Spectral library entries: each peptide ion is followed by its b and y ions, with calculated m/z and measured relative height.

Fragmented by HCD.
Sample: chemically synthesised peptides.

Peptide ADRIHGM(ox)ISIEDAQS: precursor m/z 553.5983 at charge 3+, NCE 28
677.825:1000 b12 2+
620.311:255 b11 2+
713.343:225 b13 2+
499.248:167 b9 2+
555.790:115 b10 2+
106.050:80 y1
455.732:71 b8 2+
399.190:67 b7 2+
593.315:58 b5
234.108:45 y2
910.456:31 b8
777.372:28 b14 2+
187.071:26 b2
797.372:16 b7
997.488:15 b9
1110.572:9 b10
650.337:9 b6
325.672:7 b6 2+

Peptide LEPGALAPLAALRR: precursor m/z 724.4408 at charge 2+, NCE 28
603.378:1000 y12 2+
796.515:58 y7
175.119:43 y1
867.552:26 y8
667.899:26 y13 2+
1205.748:25 y12
1273.763:23 b13
243.134:21 b2
652.366:20 b7
980.636:13 y9
434.280:11 y8 2+
398.761:10 y7 2+
581.329:10 b6
468.245:9 b5
490.822:7 y9 2+
526.340:5 y10 2+
1108.695:5 y11

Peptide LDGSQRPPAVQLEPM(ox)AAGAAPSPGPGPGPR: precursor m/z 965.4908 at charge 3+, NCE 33
918.479:1000 y10
1391.728:408 b13
1117.575:327 y13
989.516:260 y11
734.394:198 y8
657.331:169 b6
1188.612:138 y14
367.701:134 y8 2+
752.372:121 y17 2+
575.304:120 b11 2+
1259.649:112 y15
1021.543:112 b10
1149.601:94 b11
1060.553:89 y12
922.474:79 b9
1262.685:71 b12
1119.570:68 y24 2+
459.743:62 y10 2+
580.320:58 y6
821.426:57 y9
1503.737:56 y17
426.246:56 y4
696.367:48 b13 2+
511.275:45 b10 2+
631.846:45 b12 2+
495.262:38 y11 2+
637.342:35 y7
229.118:34 b2
1261.650:34 y26 2+
461.741:30 b9 2+
290.664:26 y6 2+
411.217:25 y9 2+
853.930:21 b16 2+
272.172:18 y2
286.140:16 b3
889.449:15 b17 2+
754.384:14 b7
744.894:13 b14 2+
818.412:12 b15 2+
501.230:11 b5
1406.685:10 y16
483.267:10 y5
175.119:9 y1
1037.523:8 b21 2+
319.174:8 y7 2+
953.478:6 b19 2+
630.328:6 y15 2+
329.193:6 y3

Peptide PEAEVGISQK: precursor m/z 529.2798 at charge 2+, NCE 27
831.457:1000 y8
227.103:670 b2
960.500:384 y9
532.309:341 y5
631.377:247 y6
298.140:229 b3
362.203:223 y3
427.182:208 b4
760.420:198 y7
526.251:162 b5
147.113:124 y1
583.272:75 b6
696.356:67 b7
275.171:53 y2
911.447:31 b9
475.287:29 y4
783.388:18 b8

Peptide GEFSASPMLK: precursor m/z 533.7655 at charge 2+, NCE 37
488.290:1000 y4
733.391:792 y7
187.071:606 b2
646.359:452 y6
260.197:403 y2
575.322:370 y5
147.113:260 y1
880.460:248 y8
391.237:106 y3
334.140:50 b3
421.172:15 b4

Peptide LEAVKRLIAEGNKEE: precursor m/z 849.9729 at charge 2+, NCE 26
776.446:1000 b14 2+
711.925:827 b13 2+
728.910:287 y13 2+
1123.683:232 b10
576.262:231 y5
923.604:223 b8
994.641:150 b9
405.198:98 y3
647.878:93 b12 2+
1294.748:84 b12
314.171:77 b3
705.305:68 y6
243.134:52 b2
1158.611:51 y10
793.431:49 y14 2+
1180.705:48 b11
590.856:42 b11 2+
1002.510:32 y9
1286.706:28 y11
697.436:25 b6
413.239:23 b4

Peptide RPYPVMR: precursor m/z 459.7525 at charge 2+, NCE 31
762.397:1000 y6
175.119:798 y1
502.281:382 y4
613.346:375 b5
744.386:308 b6
417.224:197 b3
665.344:152 y5
381.702:138 y6 2+
257.642:88 b4 2+
254.161:71 b2
306.159:33 y2
251.644:25 y4 2+
405.228:14 y3
514.277:13 b4
333.176:13 y5 2+
307.176:7 b5 2+
372.697:5 b6 2+

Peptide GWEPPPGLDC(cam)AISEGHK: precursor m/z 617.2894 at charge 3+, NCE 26
739.359:1000 y14 2+
244.108:438 b2
690.832:312 y13 2+
642.306:111 y12 2+
373.151:62 b3
803.880:48 y15 2+
557.268:44 y5
1283.605:34 y12
901.420:20 y8
670.352:18 y6
341.193:18 y3
741.389:14 y7
1016.447:12 y9
147.113:11 y1
1380.658:11 y13
470.236:7 y4
284.172:6 y2
1186.552:6 y11
593.780:6 y11 2+
508.727:3 y9 2+
451.213:2 y8 2+
335.680:2 y6 2+

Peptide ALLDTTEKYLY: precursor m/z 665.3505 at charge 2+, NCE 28
185.128:1000 b2
182.081:841 y1
1035.536:821 b9
1032.488:606 y8
1145.573:448 y9
1148.620:418 b10
295.165:404 y2
917.461:348 y7
872.472:232 b8
816.414:228 y6
298.213:218 b3
715.366:157 y5
586.324:149 y4
413.239:135 b4
744.377:103 b7
573.290:103 y9 2+
514.287:94 b5
518.271:63 b9 2+
436.740:47 b8 2+
615.335:42 b6
459.234:31 y7 2+
458.229:29 y3
574.814:23 b10 2+
629.832:22 y10 2+
1258.656:10 y10

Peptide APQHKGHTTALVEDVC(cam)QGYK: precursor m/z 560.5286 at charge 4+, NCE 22
743.376:1000 b14 2+
571.807:881 b11 2+
621.341:674 b12 2+
655.287:639 y5
869.382:551 y7
685.862:281 b13 2+
792.910:237 b15 2+
495.920:201 b14 3+
559.935:164 y15 3+
998.425:157 y8
754.355:119 y6
377.681:116 y6 2+
435.195:106 y7 2+
495.256:97 y4
648.320:94 y17 3+
515.265:84 b10 2+
457.577:80 b13 3+
328.147:79 y5 2+
367.198:78 y3
147.113:66 y1
643.979:60 b18 3+
499.716:50 y8 2+
414.563:28 b12 3+
965.465:27 b18 2+
872.925:22 b16 2+
528.943:21 b15 3+
381.540:17 b11 3+

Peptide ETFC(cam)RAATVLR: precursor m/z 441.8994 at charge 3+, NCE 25
547.300:1000 y9 2+
473.766:887 y8 2+
488.319:642 y4
393.751:438 y7 2+
387.271:228 y3
559.356:183 y5
597.824:176 y10 2+
288.203:172 y2
175.119:78 y1
630.393:58 y6
244.663:42 y4 2+
231.098:37 b2
194.139:18 y3 2+
836.372:6 b7
280.182:4 y5 2+

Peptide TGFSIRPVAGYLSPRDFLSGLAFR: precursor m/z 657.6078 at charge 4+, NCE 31
774.762:1000 y21 3+
823.785:899 y22 3+
842.792:514 y23 3+
683.367:347 y12 2+
745.736:288 b21 3+
745.751:288 y20 3+
159.076:260 b2
739.909:218 y13 2+
849.952:189 y15 2+
650.362:146 y6
639.851:109 y11 2+
885.470:109 y16 2+
708.057:89 y19 3+
821.441:86 y14 2+
986.542:85 b10
393.224:75 y3
563.330:70 y5
983.531:70 y18 2+
175.119:69 y1
306.145:67 b3
929.520:61 b9
932.989:48 b17 2+
1149.605:45 b11
858.483:42 b8
859.455:41 b16 2+
818.437:41 b23 3+
506.309:36 y4
575.306:25 b11 2+